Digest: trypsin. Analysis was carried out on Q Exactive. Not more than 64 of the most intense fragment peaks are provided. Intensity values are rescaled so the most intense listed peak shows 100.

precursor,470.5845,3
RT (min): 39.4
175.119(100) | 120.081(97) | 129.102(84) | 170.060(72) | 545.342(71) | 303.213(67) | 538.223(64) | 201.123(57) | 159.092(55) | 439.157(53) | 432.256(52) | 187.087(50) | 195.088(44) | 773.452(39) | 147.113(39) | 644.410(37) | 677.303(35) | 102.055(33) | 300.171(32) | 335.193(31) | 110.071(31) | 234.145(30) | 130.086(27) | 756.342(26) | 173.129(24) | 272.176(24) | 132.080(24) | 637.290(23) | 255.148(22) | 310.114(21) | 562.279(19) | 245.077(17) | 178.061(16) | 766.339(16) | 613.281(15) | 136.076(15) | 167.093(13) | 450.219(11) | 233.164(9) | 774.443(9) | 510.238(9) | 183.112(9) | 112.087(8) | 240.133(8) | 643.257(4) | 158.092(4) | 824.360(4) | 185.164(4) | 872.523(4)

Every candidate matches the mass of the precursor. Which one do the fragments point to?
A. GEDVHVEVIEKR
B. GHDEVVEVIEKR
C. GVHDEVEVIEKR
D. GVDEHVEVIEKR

Best fit: B
b and y ions matched: 10 for A, 13 for B, 10 for C and 10 for D.

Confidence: 99%
Assigned peaks:
imm E	102.055
imm H	110.071
imm R-NH3	112.087
y1-NH3+	158.092
a2+	167.093
y1+	175.119
b2+	195.088
DE internal	245.077
y2+	303.213
b3+	310.114
y3+	432.256
b4+	439.157
b5+	538.223
y4+	545.342
b6+	637.290
y5+	644.410
b7+	766.339
y6+	773.452
y7+	872.523